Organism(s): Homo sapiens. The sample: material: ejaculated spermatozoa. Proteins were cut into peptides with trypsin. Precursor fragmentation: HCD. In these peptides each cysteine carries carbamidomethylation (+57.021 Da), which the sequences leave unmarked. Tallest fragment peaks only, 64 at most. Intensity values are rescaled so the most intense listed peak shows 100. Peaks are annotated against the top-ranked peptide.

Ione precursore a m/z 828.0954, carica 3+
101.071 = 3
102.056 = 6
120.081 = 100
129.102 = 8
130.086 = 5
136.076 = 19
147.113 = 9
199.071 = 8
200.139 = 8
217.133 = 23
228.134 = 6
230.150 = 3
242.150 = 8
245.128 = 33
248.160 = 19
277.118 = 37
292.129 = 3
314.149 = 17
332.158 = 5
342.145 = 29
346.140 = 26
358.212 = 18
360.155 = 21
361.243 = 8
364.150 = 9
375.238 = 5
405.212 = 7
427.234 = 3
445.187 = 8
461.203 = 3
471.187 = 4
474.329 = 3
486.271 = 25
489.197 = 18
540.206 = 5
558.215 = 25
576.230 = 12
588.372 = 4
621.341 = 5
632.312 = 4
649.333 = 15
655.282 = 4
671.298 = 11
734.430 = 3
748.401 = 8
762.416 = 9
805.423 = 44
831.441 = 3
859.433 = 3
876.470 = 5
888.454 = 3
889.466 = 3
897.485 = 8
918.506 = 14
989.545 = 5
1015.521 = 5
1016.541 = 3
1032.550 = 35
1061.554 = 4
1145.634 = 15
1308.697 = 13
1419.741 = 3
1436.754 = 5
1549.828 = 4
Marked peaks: y1 (147.113); y2 (248.160); y3 (361.243); y4 (474.329); y5 (588.372); y6 (748.401); y7 (805.423); y8 (918.506); y9 (1032.550); y10 (1145.634); y11 (1308.697); y12 (1436.754); y13 (1549.828); y15^2 (897.485); b3 (360.155); b4 (489.197); b5 (576.230); y1-H2O (129.102); y1-NH3 (130.086); y2-H2O (230.150); y9-NH3 (1015.521); y12-NH3 (1419.741); b3-H2O (342.145); b4-H2O (471.187); b5-H2O (558.215); b6-H2O (671.298); a3 (332.158); a4 (461.203); internal-IN-CO (200.139); internal-PF-CO (217.133); internal-IN (228.134); internal-LQ (242.150); internal-PF (245.128); internal-FE (277.118); internal-QY (292.129); internal-FES-H2O (346.140); internal-LPF (358.212); internal-FES (364.150); internal-LQY (405.212); internal-NLGC (445.187); internal-PFLQ (486.271); internal-PFLQY (649.333); internal-PFLQYI (762.416); Q immonium (101.071); E immonium (102.056); F immonium (120.081); Y immonium (136.076)
Best candidate: (pyro)-QTFESLPFLQYINLGCNLITK
Chance of being right: 99%
Modifications: cyclisation to pyroglutamate on the N-terminus | Chemical formula: C115H176N26O33S | Theoretical neutral mass: 2481.2614 Da | Share of listed intensity explained: 89% | Bonds covered: 17 of 20 | Species: Homo sapiens | Stretches of unproven order: Q1-F3, P7-F8